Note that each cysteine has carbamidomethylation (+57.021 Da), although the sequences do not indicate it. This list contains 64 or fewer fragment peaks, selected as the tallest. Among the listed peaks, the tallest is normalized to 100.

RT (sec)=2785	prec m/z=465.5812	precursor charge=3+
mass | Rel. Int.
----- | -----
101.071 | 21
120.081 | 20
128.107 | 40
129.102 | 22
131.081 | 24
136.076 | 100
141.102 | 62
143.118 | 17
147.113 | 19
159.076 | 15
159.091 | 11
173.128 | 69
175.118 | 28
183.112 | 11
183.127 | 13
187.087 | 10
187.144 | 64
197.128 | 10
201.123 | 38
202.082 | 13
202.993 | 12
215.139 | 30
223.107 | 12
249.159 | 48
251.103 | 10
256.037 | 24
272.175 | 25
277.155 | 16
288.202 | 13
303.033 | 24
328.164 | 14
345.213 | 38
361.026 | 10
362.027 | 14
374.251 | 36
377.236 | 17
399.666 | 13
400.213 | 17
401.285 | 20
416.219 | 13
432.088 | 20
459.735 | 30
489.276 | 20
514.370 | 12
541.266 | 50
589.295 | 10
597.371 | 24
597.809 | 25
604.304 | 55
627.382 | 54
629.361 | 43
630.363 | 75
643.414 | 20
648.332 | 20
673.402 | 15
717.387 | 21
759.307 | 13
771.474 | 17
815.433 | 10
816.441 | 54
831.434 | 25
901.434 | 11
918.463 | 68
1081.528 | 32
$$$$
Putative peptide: VTLYSNIDDARK
Est. probability: 99%
Modifications: none
Monoisotopic mass: 1393.7201 Da
Intensity explained: 39%
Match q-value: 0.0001
Protein match: peptidylprolyl isomerase (AXG93_2960s1260, A0A176W7B4)
Position in protein: 86-97
Neutral mass: 1393.722 Da
Order taken from the database: A10-R11
Assignments: immonium Y = 136.076 | a2 = 173.128 | y8 = 918.463 | y5 = 604.304 | y9 2+ = 541.266 | b2 = 201.123 | y3 = 374.251 | y9 = 1081.528 | y8 2+ = 459.735 | y10 2+ = 597.809 | y7 = 831.434 | y1-H2O = 129.102 | y6 = 717.387 | y4 = 489.276 | y11 2+ = 648.332 | y1 = 147.113 | y7 2+ = 416.219 | y8-NH3 = 901.434 | b2-H2O = 183.112 | y10-NH3 2+ = 589.295

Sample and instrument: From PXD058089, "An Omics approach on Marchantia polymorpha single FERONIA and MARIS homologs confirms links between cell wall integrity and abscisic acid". Taxonomy: Marchantia polymorpha. Experimental condition: run type: fraction series; material: thallus with rhizoids; pooled conditions: Tak-1, Tak-2, Mpfer-1, Mpmri-1; extract: strong cation exchange fractionation; fraction: SCX fraction 7. Protease: trypsin. MS2 spectra: HCD, acquired on Q Exactive Plus.